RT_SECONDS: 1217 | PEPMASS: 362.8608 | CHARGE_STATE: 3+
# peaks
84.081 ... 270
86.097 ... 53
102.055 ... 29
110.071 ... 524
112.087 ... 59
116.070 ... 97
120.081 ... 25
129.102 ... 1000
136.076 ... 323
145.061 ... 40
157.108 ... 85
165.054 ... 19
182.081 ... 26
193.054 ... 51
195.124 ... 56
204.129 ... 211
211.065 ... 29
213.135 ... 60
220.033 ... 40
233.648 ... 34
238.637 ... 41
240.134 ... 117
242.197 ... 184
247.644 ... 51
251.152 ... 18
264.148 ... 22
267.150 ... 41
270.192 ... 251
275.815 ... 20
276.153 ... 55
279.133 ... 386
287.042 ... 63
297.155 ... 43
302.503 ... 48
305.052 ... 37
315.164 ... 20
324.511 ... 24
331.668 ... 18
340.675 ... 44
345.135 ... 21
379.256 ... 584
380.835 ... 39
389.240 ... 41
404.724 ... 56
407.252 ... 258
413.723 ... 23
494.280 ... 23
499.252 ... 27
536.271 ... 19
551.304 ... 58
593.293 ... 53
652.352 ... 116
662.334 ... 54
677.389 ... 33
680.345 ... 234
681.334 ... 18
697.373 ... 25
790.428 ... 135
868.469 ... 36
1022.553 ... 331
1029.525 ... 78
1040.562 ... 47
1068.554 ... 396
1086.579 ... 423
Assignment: RIHSGEKPY
ID confidence: 0.50
Lower-ranked matches: RLHSGEKPY, 0.50
I/L variants: identical fragment masses.
Precursor neutral mass: 1085.561 Da
Annotation under the best match: immonium K-NH3 84.081, immonium L/I 86.097, immonium E 102.055, immonium H 110.071, immonium R-NH3 112.087, immonium Y 136.076, int. SG 145.061, y1 182.081, b3-H2O²⁺ 195.124, b3²⁺ 204.129, b4-H2O²⁺ 238.637, a2 242.197, b4²⁺ 247.644, int. IH 251.152, b5-H2O²⁺ 267.150, b2 270.192, b5²⁺ 276.153, y2 279.133, int. GEK-H2O 297.155, int. GEK 315.164, b6-H2O²⁺ 331.668, b6²⁺ 340.675, a3 379.256, b3-H2O 389.240, b7²⁺ 404.724, b3 407.252, b4 494.280, y4 536.271, b5 551.304, y5 593.293, a6 652.352, b6-H2O 662.334, b6 680.345, b7-H2O 790.428

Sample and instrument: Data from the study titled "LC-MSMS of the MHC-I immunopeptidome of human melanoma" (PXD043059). The sample is from Homo sapiens. The sample: extract: MHC class I immunoprecipitated peptides. Protease digestion: not performed. Tandem mass spectra were obtained on orbitrap.